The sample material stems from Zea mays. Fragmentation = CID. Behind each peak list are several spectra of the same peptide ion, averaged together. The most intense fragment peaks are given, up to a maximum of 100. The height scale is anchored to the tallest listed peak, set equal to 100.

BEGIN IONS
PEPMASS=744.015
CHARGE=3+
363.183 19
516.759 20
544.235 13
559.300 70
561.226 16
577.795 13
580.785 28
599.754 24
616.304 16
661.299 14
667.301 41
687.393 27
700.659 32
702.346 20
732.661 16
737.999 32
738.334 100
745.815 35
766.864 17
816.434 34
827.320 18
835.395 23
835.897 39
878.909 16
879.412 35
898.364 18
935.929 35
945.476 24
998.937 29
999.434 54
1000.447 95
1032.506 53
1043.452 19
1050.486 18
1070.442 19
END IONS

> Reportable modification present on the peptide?
No, none to report.

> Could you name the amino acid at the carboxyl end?
Lysine, symbol K.

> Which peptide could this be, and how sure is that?
MVENSHEATAQSEEKPVESK
Estimated probability: 0.99
Other candidates: n/a

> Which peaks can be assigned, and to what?
y3 363.18; y5 559.30; y6 687.39; y7 816.43; y8 945.48; y9 1032.51; y9^2 516.76; y10^2 580.79; y11^2 616.30; y13^2 702.35; y14^2 766.86; y15^2 835.40; y16^2 878.91; y17^2 935.93; y18^2 1000.45; y18^3 667.30; b5 561.23; b7 827.32; b8 898.36; b10 1070.44; b11^2 599.75; b18^2 998.94; precursor-H2O^3 738.00; precursor-NH3^3 738.33; y15^2 isotope 835.90; b18^2 isotope 999.43